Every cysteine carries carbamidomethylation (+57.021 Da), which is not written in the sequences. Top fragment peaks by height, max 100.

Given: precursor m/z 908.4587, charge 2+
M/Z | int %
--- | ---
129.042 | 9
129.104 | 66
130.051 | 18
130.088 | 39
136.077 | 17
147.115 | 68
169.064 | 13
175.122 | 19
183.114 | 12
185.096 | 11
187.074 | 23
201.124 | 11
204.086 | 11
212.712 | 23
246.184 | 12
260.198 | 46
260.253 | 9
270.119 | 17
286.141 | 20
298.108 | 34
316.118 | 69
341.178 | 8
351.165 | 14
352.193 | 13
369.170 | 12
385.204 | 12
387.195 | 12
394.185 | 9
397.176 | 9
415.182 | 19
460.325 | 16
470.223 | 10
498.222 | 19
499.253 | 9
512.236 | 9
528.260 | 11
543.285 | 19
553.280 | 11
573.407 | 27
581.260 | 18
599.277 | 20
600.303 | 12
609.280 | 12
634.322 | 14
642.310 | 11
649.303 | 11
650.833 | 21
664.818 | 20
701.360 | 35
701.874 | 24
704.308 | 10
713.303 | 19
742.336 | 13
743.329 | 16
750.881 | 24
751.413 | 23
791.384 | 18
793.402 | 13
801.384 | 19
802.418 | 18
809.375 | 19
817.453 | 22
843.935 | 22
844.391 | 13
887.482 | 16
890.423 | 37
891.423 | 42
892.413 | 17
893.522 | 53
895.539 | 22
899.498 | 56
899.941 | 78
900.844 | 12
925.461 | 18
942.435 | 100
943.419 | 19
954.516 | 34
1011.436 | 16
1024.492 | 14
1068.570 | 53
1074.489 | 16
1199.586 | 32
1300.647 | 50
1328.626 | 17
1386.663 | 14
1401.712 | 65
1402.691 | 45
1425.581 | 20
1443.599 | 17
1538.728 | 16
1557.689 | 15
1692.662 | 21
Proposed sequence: EGEVTTMNHEDLSLLK, probability 99%
Modifications: none; Precursor error: +17.0 ppm; Explained intensity: 47%; Bonds covered: 13 of 15; Residues the ladder does not order: E10-D11, L12-S13
Peaks accounted for:
147.115 y1+ +K
260.198 y2+ +L
573.407 y5+ +LSL
817.453 y7+ +ED
954.516 y8+ +H
1068.570 y9+ +N
1199.586 y10+ +M
600.303 y10++
1300.647 y11+ +T
650.833 y11++
1401.712 y12+ +T
701.360 y12++
750.881 y13++ +V
843.935 y15++ +GE
187.074 b2+ +EG
316.118 b3+ +E
415.182 b4+ +V
1443.599 b13+
129.104 y1-H2O+
130.088 y1-NH3+
642.310 y11-NH3++
169.064 b2-H2O+
298.108 b3-H2O+
397.176 b4-H2O+
498.222 b5-H2O+
599.277 b6-H2O+
1425.581 b13-H2O+
713.303 b13-H2O++
899.941 prec-NH3++
183.114 internal VT-H2O
201.124 internal VT
286.141 internal GEV

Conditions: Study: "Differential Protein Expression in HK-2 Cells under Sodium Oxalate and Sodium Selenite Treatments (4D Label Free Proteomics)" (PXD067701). The material is from Homo sapiens. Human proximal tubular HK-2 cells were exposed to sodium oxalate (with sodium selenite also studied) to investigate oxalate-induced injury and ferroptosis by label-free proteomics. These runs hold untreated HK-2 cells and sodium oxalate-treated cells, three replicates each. Experimental condition: strain: HK-2; material: cells. Cleavage enzyme: trypsin. Instrument and fragmentation method: Q Exactive, HCD.